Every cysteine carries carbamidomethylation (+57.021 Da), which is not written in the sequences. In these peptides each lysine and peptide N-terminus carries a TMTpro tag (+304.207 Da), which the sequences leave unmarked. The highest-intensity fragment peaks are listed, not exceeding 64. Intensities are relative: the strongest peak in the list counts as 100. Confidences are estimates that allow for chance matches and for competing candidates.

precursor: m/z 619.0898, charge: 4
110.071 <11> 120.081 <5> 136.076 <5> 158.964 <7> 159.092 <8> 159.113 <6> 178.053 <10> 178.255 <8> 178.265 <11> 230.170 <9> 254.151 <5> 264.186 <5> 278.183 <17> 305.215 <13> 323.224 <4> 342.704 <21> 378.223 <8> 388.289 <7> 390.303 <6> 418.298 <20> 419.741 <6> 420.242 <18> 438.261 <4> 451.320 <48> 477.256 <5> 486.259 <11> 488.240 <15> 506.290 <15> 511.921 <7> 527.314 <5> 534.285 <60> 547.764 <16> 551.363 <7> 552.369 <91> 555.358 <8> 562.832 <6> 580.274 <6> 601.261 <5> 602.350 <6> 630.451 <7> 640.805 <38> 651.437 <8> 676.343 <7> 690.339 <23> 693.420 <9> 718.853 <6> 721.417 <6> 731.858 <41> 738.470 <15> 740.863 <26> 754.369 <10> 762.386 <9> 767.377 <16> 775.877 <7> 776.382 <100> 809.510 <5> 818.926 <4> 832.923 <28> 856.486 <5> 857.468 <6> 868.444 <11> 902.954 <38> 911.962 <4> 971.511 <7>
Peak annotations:
y1+ 451.320
y2+ 552.369
y3+ 651.437
y4+ 738.470
y5+ 809.510
b2+ 580.274
b7++ 547.764
b8++ 640.805
b9++ 690.339
b10++ 740.863
b11++ 776.382
b12++ 832.923
b13++ 868.444
b14++ 911.962
b10-H2O++ 731.858
b11-H2O++ 767.377
b14-H2O++ 902.954
imm W 159.092
tag ion 305.215
Top candidate: CDVSRGDWVTALASVTK (98%)
Error: +0.4 ppm; Intensity explained: 56%; Backbone bonds with an ion: 11 of 16; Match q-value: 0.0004; Protein: Titin (Ttn, A2ASS6); Protein's organism: Mus musculus; Order not shown by the fragments: C1-D2, V3-D7

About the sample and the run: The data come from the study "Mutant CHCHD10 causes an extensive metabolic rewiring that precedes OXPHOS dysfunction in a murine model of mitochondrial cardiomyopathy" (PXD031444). The sample originates from Mus musculus. Conditions of this sample: material: heart. enzyme=trypsin. The instrument in this experiment was Orbitrap Fusion Lumos; ions were fragmented by HCD.